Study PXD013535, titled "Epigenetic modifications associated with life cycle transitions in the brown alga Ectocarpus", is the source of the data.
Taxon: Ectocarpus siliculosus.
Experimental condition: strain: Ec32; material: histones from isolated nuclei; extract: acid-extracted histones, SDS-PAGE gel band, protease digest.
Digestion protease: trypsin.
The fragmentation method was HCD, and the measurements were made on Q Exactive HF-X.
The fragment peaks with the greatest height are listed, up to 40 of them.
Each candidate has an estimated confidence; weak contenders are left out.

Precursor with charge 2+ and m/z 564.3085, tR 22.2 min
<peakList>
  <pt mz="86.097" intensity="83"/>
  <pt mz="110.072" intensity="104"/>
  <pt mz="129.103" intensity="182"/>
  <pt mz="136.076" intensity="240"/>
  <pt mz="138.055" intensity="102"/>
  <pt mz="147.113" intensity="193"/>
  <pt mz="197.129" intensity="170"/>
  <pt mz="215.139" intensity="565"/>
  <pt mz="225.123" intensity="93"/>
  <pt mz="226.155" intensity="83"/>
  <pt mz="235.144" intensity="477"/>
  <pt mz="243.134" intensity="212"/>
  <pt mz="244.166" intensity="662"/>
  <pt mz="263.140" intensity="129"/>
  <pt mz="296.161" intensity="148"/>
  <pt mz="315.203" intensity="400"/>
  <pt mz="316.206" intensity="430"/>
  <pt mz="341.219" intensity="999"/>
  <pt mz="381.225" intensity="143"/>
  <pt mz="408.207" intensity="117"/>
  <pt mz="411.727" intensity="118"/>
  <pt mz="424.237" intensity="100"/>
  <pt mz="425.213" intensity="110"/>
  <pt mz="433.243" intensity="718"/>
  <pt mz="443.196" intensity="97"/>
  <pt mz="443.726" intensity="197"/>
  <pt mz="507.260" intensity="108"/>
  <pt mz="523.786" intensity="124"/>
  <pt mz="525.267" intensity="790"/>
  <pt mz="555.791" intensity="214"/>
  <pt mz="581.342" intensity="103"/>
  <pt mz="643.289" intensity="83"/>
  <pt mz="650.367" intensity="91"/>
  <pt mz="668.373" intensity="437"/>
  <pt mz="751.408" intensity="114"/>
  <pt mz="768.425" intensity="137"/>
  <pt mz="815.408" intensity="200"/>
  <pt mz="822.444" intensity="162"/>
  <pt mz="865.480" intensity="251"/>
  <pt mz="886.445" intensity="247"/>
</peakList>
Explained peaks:
| m/z | ion |
|---|---|
| 147.113 | y1 +K |
| 244.166 | y2 +P |
| 341.219 | y3 +P |
| 768.425 | y7 |
| 865.480 | y8 +P |
| 433.243 | y8²⁺ |
| 263.140 | b2 +YV |
| 129.103 | y1-H2O |
| 226.155 | y2-H2O |
| 424.237 | y8-H2O²⁺ |
| 235.144 | a2 |
| 555.791 | prec-NH3²⁺ |
| 197.129 | internal VP |
| 525.267 | internal PPSKD |
| 136.076 | immonium Y |
Ranked matches: {"YVPPSKDPPK": "99%"}
Molecular formula: C53H82N12O15
Precursor error: +0.2 ppm
Bond coverage: 5 of 9
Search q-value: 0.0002
Species: Ectocarpus siliculosus
Measured neutral mass: 1126.602 Da
Stretches of unproven order: Y1-V2, P4-D7
Further peaks fit a co-eluting peptide: ELAM(ox)STVHPK [z=2] - b2 243.134, y3 381.225, y5 581.342, y6 668.373, y7 815.408, y8 886.445